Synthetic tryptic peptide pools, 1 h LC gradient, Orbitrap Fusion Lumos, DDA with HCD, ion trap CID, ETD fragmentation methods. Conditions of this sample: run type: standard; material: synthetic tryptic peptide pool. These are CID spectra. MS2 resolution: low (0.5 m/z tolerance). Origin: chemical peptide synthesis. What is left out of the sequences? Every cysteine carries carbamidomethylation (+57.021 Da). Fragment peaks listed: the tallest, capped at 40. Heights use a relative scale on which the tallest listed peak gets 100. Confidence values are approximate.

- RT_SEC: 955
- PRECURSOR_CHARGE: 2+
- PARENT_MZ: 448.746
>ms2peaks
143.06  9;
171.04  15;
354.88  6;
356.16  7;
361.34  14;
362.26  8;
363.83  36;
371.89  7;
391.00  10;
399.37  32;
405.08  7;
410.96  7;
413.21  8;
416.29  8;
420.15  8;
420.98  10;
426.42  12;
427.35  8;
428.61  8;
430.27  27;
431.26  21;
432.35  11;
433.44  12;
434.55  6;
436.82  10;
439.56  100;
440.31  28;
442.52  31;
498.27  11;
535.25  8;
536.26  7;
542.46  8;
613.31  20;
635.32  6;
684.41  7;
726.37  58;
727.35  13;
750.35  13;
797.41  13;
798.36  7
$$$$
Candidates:
- VALDHVDK	0.99
PTMs: none
Elemental formula: C39H65N11O13
Calculated mass: 895.4763 Da
Bond coverage: 7 of 7
Measured neutral mass: 895.477 Da
Assignments: 361.34 = y3 | 498.27 = y4 | 613.31 = y5 | 726.37 = y6 | 363.83 = y6²⁺ | 797.41 = y7 | 171.04 = b2 | 536.26 = b5 | 635.32 = b6 | 750.35 = b7 | 354.88 = y6-H2O²⁺ | 143.06 = a2 | 399.37 = y7²⁺ or b4 | 439.56 = parent-H2O²⁺ | 727.35 = y6 M+1 | 798.36 = y7 M+1